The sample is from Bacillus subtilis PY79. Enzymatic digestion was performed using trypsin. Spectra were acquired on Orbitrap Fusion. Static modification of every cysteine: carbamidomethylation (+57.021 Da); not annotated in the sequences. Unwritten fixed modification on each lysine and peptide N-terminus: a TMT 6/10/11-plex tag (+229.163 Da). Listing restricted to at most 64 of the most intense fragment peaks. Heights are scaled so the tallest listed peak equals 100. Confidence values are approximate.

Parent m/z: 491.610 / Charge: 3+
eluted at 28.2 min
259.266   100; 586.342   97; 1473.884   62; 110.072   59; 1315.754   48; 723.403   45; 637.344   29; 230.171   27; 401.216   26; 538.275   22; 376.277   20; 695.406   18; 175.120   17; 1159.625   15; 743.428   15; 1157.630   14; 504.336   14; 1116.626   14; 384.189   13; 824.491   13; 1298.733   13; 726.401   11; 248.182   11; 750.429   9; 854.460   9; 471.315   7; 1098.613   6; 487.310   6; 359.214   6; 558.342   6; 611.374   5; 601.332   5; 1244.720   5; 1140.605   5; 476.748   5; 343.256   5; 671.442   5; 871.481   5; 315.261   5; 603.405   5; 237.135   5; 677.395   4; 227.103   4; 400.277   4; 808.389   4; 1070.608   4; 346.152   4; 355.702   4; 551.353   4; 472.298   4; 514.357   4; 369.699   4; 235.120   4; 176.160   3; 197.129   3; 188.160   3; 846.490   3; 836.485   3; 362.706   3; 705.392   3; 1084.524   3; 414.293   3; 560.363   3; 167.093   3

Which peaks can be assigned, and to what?
y1 +R = 175.120, y3 +PE = 401.216, y4 +H = 538.275, y5 +V = 637.344, y6 +I = 750.429, b1 +I = 343.256, b2 +G = 400.277, b3 +A = 471.315, b4 +D = 586.342, b5 +H = 723.403, b6 +I = 836.485, y3-NH3 = 384.189, b5-H2O = 705.392, a1 = 315.261, a5 = 695.406, H immonium = 110.072, intact tag = 230.171

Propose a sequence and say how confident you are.
#1 IGADHIVHPER, probability 0.99

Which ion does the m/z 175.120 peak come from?
Ion y1 is the peak at m/z 175.120: the last residue (R), charge 1+.